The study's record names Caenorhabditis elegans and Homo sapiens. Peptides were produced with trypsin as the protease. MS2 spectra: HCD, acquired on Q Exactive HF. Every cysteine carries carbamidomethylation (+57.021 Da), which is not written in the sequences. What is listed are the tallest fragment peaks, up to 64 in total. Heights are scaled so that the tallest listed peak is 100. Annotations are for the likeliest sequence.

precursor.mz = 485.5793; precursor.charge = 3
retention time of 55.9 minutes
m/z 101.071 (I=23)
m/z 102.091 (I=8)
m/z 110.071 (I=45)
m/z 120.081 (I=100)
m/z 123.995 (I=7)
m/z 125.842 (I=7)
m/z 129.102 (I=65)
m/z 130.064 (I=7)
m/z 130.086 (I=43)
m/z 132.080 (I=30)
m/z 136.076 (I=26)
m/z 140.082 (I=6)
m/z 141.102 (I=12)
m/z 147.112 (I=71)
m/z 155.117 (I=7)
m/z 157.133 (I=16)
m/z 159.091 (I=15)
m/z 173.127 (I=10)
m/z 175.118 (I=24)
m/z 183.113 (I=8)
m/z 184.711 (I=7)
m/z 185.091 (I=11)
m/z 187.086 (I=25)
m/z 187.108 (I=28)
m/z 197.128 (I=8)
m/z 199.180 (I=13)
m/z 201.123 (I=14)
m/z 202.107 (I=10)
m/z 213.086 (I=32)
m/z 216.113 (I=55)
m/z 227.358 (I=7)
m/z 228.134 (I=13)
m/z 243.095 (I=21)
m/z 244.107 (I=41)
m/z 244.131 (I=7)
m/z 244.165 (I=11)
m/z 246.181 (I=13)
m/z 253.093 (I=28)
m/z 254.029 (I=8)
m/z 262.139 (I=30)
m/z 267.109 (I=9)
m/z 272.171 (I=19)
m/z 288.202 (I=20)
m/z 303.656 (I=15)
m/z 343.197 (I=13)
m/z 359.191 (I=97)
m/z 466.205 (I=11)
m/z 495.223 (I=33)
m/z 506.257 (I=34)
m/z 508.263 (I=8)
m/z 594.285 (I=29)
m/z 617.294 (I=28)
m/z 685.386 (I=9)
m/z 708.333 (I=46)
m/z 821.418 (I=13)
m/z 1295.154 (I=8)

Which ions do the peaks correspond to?
147.11 [y1 +K], 262.14 [y2 +D], 359.19 [y3 +P], 506.26 [y4 +F], 495.22 [b4], 594.29 [b5 +V], 708.33 [b6 +N], 821.42 [b7 +I], 129.10 [y1-H2O], 130.09 [y1-NH3], 244.13 [y2-H2O], 617.29 [y5-NH3], 185.09 [internal PD-CO], 213.09 [internal PD], 228.13 [internal NI], 253.09 [internal HD], 267.11 [internal EH], 466.21 [internal HDVN], 101.07 [immonium Q], 110.07 [immonium H], 120.08 [immonium F]

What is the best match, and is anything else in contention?
1. LEHDVNIQFPDK	near certain

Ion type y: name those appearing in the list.
y1, y2, y3 and y4.

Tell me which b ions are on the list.
b4, b5, b6 and b7.

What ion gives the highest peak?
Assignment for m/z 120.081: immonium F, i.e. the immonium ion of phenylalanine.